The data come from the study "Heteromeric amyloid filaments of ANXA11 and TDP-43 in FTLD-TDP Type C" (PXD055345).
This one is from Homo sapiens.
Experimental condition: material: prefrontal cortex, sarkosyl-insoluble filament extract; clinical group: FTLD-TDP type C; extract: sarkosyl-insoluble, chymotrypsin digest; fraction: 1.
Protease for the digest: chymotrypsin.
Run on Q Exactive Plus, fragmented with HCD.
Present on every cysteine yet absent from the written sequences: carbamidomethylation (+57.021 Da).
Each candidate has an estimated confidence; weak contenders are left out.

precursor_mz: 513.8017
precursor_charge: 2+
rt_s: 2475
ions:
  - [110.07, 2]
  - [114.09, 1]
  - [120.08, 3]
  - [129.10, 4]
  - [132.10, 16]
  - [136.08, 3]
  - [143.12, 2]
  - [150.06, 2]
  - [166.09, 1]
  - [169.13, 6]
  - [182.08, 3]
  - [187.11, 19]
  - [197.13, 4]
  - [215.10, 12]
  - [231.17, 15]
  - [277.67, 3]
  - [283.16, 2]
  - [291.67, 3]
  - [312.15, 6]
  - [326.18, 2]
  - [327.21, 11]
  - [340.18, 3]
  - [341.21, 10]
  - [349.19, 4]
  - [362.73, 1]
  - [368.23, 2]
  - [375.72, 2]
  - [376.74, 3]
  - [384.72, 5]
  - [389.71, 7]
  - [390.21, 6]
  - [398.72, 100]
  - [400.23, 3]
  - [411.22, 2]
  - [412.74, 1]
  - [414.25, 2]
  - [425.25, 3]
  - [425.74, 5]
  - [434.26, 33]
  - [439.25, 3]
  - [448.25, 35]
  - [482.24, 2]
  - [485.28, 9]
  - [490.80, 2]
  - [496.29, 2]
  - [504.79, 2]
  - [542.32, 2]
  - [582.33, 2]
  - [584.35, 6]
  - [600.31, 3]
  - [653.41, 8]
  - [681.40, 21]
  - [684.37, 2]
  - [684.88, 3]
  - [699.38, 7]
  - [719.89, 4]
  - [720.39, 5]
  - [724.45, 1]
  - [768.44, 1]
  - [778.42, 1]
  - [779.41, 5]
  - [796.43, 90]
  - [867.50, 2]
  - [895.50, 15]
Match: KREAPVDVL (confidence 0.99)
PTMs: none; Chemical formula: C45H79N13O14; Calculated monoisotopic mass: 1025.5869 Da; Matched intensity: 74%; Bonds covered: 6 of 8; Protein: Voltage-gated monoatomic cation channel TMEM109 (TMEM109, Q9BVC6); Location: 46-54; Taxon: Homo sapiens
Peaks accounted for:
y1-H2O	114.09
y1	132.10
int. PV-CO	169.13
int. VD-CO	187.11
int. PV	197.13
int. VD	215.10
y2	231.17
b5-NH3^2	283.16
b5^2	291.67
int. PVD	312.15
b6^2	341.21
b7-H2O^2	389.71
b7-NH3^2	390.21
b7^2	398.72
int. PVDV	411.22
b3	414.25
b8-H2O^2	439.25
b8^2	448.25
b4	485.28
parent-H2O^2	504.79
y5	542.32
b5	582.33
a6	653.41
b6	681.40
b7-H2O	778.42
b7-NH3	779.41
b7	796.43
a8	867.50
b8	895.50